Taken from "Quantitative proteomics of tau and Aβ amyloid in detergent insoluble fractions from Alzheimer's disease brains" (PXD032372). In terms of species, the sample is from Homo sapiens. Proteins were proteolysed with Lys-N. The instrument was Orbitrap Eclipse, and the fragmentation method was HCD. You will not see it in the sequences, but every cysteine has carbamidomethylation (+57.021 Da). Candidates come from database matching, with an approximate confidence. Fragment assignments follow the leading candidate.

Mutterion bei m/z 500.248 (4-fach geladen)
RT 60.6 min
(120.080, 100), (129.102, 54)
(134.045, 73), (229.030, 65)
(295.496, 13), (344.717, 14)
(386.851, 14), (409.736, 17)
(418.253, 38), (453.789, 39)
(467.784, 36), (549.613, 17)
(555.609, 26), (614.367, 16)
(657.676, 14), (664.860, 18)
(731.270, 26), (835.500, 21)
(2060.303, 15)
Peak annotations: 134.045 y1 +D, 129.102 b2 2+ +KK, 344.717 b6 2+, 835.500 b7 +F, 418.253 b7 2+, 467.784 b8 2+ +V, 555.609 b14 3+, 409.736 b7-NH3 2+, 120.080 imm(F)
Rank 1: KKRGFAFVTFDDHDTVD - 90%
Taxon: Homo sapiens; Order not fixed by the main ion series: R3-A6, T9-D14, T15-V16